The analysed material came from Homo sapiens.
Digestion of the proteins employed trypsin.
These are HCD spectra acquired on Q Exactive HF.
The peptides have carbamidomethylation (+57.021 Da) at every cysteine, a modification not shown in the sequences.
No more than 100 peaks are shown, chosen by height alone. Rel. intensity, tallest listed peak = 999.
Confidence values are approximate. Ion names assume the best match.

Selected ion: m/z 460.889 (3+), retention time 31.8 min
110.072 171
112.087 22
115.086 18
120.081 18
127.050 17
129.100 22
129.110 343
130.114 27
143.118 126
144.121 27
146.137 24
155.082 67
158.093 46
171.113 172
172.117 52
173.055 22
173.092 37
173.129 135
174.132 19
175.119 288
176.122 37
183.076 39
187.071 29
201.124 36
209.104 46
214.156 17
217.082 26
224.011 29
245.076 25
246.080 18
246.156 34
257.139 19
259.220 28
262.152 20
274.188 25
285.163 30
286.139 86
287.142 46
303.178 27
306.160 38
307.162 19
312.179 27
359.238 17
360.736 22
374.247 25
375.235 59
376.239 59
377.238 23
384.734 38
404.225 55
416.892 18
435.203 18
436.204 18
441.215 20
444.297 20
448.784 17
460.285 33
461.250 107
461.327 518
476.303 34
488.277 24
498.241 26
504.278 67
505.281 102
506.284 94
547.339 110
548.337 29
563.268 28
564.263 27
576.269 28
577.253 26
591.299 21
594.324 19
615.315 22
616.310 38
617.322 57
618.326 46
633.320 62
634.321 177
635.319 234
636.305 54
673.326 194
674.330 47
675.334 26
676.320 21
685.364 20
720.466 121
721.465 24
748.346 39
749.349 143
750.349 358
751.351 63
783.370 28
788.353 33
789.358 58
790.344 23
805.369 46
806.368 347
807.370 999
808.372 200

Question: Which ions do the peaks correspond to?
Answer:
* 110.07 = imm(H)
* 112.09 = imm(R-NH3)
* 158.09 = y1-NH3
* 173.09 = a2
* 175.12 = y1
* 176.12 = y1 iso1
* 183.08 = b2-H2O
* 246.16 = y2
* 303.18 = y3
* 404.23 = y4
* 441.22 = y9++
* 576.27 = y6
* 673.33 = y7
* 674.33 = y7 iso1
* 675.33 = y7 iso2

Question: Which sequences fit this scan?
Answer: EAEGLAHPGDTGAR (confidence 99%)